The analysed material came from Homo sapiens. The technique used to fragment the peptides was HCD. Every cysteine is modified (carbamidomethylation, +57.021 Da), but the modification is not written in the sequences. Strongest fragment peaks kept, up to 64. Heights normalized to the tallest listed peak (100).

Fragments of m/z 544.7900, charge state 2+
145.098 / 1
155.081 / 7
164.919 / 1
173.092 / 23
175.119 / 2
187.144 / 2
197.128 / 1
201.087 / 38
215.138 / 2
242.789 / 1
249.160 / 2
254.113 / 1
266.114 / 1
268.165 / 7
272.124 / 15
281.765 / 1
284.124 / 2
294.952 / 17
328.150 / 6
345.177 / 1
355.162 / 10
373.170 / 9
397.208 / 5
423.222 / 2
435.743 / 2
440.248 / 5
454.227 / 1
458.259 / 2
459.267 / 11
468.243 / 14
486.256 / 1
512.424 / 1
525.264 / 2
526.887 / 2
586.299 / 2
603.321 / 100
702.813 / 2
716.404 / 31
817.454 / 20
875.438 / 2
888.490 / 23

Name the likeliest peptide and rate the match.
AEATLGSGNLR (very strong)

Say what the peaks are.
175.119 [y1] | 459.267 [y4] | 603.321 [y6] | 716.404 [y7] | 817.454 [y8] | 888.490 [y9] | 201.087 [b2] | 272.124 [b3] | 373.170 [b4] | 486.256 [b5] | 586.299 [y6-NH3] | 435.743 [y9-H2O²⁺] | 254.113 [b3-H2O] | 355.162 [b4-H2O] | 468.243 [b5-H2O] | 525.264 [b6-H2O] | 173.092 [a2] | 345.177 [a4] | 458.259 [a5] | 187.144 [internal TL-CO] | 197.128 [internal TL-H2O] | 215.138 [internal TL]

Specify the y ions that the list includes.
y1, y4, y6, y7, y8 and y9.

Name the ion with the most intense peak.
What appears at m/z 603.321 is y6, namely the last 6 residues (GSGNLR), charge 1+.

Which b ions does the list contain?
b2, b3, b4 and b5.